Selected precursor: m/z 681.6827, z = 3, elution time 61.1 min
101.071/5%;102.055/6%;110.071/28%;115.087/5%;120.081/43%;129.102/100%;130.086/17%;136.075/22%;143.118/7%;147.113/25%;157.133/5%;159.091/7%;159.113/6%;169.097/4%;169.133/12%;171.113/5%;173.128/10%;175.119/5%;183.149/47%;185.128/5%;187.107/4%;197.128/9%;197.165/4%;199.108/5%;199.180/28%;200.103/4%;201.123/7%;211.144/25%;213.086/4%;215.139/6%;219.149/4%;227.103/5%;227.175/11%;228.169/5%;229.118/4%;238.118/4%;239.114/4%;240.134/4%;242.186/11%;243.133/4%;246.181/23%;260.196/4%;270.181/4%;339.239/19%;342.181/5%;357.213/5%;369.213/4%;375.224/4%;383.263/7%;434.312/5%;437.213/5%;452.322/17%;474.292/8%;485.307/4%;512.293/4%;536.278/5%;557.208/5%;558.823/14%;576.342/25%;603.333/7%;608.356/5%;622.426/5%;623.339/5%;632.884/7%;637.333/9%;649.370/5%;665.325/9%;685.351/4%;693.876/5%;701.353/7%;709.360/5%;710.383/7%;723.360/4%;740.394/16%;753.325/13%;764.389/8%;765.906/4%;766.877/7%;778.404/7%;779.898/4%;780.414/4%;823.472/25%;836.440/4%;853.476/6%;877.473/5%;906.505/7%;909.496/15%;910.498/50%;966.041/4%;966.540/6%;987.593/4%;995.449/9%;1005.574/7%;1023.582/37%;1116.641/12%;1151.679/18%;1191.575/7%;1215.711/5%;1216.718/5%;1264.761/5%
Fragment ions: 147.113: y1 +K; 557.208: y4 +TSC[Cysteinyl]; 753.325: y6 +PV; 995.449: y8 +LE; 1191.575: y10 +PV; 766.877: y13++ +PPF; 240.134: b3 +AAP; 129.102: y1-H2O; 130.086: y1-NH3; 115.087: a2; 102.055: immonium E; 120.081: immonium F
Possible peptides:
1. AAPASIPPFPVLEPVTSC[Cysteinyl]K, 40%
2. none of these, 60%
Observed mass: 2042.026 Da

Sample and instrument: For digestion, trypsin was used. The measurements were made on Q Exactive HF-X.